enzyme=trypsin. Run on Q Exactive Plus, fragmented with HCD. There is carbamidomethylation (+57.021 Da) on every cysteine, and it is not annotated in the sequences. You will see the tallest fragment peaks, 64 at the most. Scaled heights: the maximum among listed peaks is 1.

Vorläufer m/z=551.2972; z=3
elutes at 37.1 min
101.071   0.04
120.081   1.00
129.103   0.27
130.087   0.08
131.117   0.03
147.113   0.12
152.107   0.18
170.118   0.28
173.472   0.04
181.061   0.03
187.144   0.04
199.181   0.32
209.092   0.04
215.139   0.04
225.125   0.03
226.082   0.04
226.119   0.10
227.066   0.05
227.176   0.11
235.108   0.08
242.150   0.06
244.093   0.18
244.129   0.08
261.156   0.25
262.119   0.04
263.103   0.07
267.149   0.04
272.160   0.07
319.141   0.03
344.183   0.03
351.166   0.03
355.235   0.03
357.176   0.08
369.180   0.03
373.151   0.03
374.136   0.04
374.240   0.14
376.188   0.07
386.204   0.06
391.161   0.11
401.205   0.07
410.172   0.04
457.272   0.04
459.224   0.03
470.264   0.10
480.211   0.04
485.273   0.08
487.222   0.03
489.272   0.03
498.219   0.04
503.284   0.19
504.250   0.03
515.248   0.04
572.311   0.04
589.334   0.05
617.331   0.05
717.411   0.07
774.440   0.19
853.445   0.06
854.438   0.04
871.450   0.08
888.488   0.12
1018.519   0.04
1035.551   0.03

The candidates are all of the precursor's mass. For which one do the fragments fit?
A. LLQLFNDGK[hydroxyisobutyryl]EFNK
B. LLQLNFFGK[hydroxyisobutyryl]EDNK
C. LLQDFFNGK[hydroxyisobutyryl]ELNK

Option C: LLQDFFNGK[hydroxyisobutyryl]ELNK. Match counts for b and y ions: 4 for A, 5 for B and 12 for C.

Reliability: strong
Matched peaks: 101.071 imm. Q; 120.081 imm. F; 129.103 y1-H2O; 130.087 y1-NH3; 147.113 y1; 199.181 a2; 227.176 b2; 235.108 internal-DF-CO; 242.150 internal-LQ; 244.093 internal-QD; 244.129 y2-NH3; 261.156 y2; 262.119 internal-FN; 263.103 internal-DF; 272.160 internal-GK[hydroxyisobutyryl]; 319.141 internal-FNG; 344.183 internal-K[hydroxyisobutyryl]E; 355.235 b3; 357.176 internal-LQD; 374.240 y3; 386.204 internal-NGK[hydroxyisobutyryl]; 391.161 internal-QDF; 401.205 internal-GK[hydroxyisobutyryl]E; 410.172 internal-DFF; 470.264 b4; 485.273 y4-H2O; 503.284 y4; 504.250 internal-LQDF; 515.248 internal-NGK[hydroxyisobutyryl]E; 589.334 a5; 617.331 b5; 717.411 y5; 774.440 y6; 871.450 y7-NH3; 888.488 y7; 1018.519 y8-NH3; 1035.551 y8